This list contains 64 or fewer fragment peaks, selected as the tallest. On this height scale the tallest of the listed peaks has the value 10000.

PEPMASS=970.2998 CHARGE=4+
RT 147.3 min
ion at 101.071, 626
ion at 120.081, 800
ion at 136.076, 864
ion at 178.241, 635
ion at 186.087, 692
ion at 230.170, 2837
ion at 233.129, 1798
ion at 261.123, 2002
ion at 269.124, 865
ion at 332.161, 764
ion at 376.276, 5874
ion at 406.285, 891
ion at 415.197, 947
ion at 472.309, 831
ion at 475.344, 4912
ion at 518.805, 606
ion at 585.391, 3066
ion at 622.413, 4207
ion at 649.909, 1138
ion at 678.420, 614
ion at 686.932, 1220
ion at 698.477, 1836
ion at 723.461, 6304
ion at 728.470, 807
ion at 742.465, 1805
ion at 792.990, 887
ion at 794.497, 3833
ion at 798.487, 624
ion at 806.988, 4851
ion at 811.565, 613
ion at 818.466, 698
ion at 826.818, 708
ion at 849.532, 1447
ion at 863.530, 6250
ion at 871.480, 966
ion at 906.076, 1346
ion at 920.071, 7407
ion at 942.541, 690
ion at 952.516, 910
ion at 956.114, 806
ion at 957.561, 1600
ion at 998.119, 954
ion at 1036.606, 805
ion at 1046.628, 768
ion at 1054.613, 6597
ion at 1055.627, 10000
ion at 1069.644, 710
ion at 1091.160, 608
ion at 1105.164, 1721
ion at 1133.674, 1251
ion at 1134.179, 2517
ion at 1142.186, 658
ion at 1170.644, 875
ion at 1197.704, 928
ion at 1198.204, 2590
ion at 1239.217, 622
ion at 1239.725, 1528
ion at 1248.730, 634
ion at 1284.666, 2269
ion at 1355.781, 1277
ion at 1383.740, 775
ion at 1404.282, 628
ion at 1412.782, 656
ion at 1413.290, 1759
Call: [TMT6plex]-KNIILEEGK[TMT6plex]EILVGDVGQTVDDPYATFVK[TMT6plex]
P(correct): 95%
Alternative assignments: K[TMT6plex]NIILEEGK[TMT6plex]EILVGDVGQTVDDPYATFVK[TMT6plex] (confidence 5%)
PTMs: a TMT 6/10/11-plex tag on the N-terminus, a TMT 6/10/11-plex tag on K9 and a TMT 6/10/11-plex tag on K29
Precursor error: +0.1 ppm
Backbone bonds with an ion: 23 of 28
Protein match: ADF-H domain-containing protein (MANF, A0ABI7ZQ15)
Annotated peaks for the first candidate: 376.276 = y1; 475.344 = y2; 622.413 = y3; 723.461 = y4; 794.497 = y5; 957.561 = y6; 1054.613 = y7; 1284.666 = y9; 1383.740 = y10; 472.309 = b2; 585.391 = b3; 698.477 = b4; 811.565 = b5; 406.285 = b5 2+; 1069.644 = b7; 742.465 = b9 2+; 806.988 = b10 2+; 863.530 = b11 2+; 920.071 = b12 2+; 998.119 = b14 2+; 1055.627 = b15 2+; 1105.164 = b16 2+; 1133.674 = b17 2+; 1197.704 = b18 2+; 1412.782 = b22 2+; 1036.606 = y7-H2O; 518.805 = y7-H2O 2+; 1046.628 = b15-H2O 2+; 1239.217 = b19-H2O 2+; 1239.725 = b19-NH3 2+; 1404.282 = b22-NH3 2+; 186.087 = internal-GQ; 233.129 = internal-PY-CO; 261.123 = internal-PY; 332.161 = internal-PYA; 101.071 = immonium Q; 120.081 = immonium F; 136.076 = immonium Y; 230.170 = tag ion; 1134.179 = b17 2+ iso1; 1198.204 = b18 2+ iso1; 1413.290 = b22 2+ iso1

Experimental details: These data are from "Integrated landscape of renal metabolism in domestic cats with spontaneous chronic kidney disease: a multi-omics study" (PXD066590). Organism: Felis catus. Conditions of this sample: material: kidney medulla. Digest: trypsin. Spectra from Orbitrap Fusion Lumos.